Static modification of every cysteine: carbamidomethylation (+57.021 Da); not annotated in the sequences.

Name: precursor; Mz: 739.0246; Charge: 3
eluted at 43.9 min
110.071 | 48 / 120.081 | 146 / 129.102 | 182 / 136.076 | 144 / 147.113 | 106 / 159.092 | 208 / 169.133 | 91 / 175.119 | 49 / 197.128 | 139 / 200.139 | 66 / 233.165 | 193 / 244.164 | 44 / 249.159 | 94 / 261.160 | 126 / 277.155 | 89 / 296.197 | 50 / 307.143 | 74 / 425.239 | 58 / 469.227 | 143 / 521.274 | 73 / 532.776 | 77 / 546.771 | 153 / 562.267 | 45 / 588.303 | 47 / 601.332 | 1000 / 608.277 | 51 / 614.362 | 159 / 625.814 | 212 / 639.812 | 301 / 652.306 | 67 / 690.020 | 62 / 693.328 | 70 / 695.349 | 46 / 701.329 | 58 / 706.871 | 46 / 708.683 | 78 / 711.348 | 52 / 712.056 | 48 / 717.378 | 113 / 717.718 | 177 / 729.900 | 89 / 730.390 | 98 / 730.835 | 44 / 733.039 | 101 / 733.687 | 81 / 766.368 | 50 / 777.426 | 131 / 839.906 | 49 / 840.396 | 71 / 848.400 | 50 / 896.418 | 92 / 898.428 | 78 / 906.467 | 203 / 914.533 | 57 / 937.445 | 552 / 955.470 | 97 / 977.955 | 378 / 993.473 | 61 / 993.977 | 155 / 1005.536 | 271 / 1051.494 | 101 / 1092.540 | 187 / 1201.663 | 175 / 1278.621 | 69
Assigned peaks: 147.113 = y1; 307.143 = y2; 521.274 = y4; 693.328 = y6; 840.396 = y7; 937.445 = y8; 469.227 = y8 2+; 562.267 = y9 2+; 896.418 = y14 2+; 977.955 = y15 2+; 652.306 = y15 3+; 1051.494 = y16 2+; 701.329 = y16 3+; 261.160 = b2; 955.470 = b7; 1092.540 = b8; 546.771 = b8 2+; 1278.621 = b9; 639.812 = b9 2+; 898.428 = b14 2+; 129.102 = y1-H2O; 233.165 = a2; 110.071 = immonium H; 120.081 = immonium F; 136.076 = immonium Y; 159.092 = immonium W
Peptide: IFYNFNRHWPFGDTLCK (0.99)
Modifications: only the fixed ones | Molecular formula: C105H143N27O25S | Calculated monoisotopic mass: 2214.0469 Da | Measured neutral mass: 2214.052 Da | Residues the ladder does not order: N4-R7, G12-D13

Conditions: Spectra were acquired by HCD fragmentation. No biological sample was used; the peptides were synthesised.